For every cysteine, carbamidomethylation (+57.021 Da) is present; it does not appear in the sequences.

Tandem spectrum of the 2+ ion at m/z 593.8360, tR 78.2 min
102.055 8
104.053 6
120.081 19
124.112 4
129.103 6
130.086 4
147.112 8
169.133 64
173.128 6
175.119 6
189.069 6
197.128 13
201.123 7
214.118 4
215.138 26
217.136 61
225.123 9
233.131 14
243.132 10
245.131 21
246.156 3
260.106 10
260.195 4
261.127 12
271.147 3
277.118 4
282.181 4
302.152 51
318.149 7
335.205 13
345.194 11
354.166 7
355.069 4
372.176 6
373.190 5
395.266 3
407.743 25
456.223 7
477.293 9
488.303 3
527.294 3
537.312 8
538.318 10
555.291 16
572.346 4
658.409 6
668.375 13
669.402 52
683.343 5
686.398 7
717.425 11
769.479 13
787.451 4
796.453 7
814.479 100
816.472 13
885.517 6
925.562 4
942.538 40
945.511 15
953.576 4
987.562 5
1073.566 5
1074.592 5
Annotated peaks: imm(M) at 104.053 | imm(F) at 120.081 | y1-H2O at 129.103 | y1-NH3 at 130.086 | y1 at 147.112 | int MG at 189.069 | a2 at 217.136 | b2 at 245.131 | int MGA at 260.106 | y2 at 260.195 | b3 at 302.152 | a4 at 345.194 | b4 at 373.190 | y7 2+ at 407.743 | int PPNF at 456.223 | int PPNFV at 555.291 | int PPNFVI at 668.375 | y6 at 717.425 | y7 at 814.479 | y8 at 885.517 | y9 at 942.538
Best candidate: LMGAPPNFVIK
Confidence in the match: 0.99
Alternatives: none found
Mods: none
Molecular formula: C56H91N13O13S
Monoisotopic mass: 1185.6580 Da
Mass error: -0.5 ppm
Bonds covered: 6 of 10
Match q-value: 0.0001
Source protein: Proteasome subunit beta (AXG93_402s1200, A0A176WC47)
Protein positions: 170-180
Protein's organism: Marchantia polymorpha
Order not shown by the fragments: L1-M2, P6-V9
Likely co-fragmented peptide: EIEFPGQVLR, 2+, precursor 594.32. Ions: y1 at 175.119 | b2 at 243.132 | b3 at 372.176 | y5 at 572.346 | y6 at 669.402 | y7 at 816.472 | y8 at 945.511

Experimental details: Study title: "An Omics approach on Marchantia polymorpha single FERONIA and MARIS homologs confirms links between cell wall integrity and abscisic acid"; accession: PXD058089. The sample was prepared from Marchantia polymorpha. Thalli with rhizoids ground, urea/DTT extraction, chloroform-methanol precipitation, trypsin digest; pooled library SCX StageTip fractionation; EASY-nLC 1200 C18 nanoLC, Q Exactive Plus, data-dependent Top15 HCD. Experimental condition: run type: fraction series; material: thallus with rhizoids; pooled conditions: Tak-1, Tak-2, Mpfer-1, Mpmri-1; extract: strong cation exchange fractionation; fraction: SCX fraction 7. Proteins were subjected to digestion with trypsin. The mass spectrometer used was Q Exactive Plus, with HCD as the fragmentation method.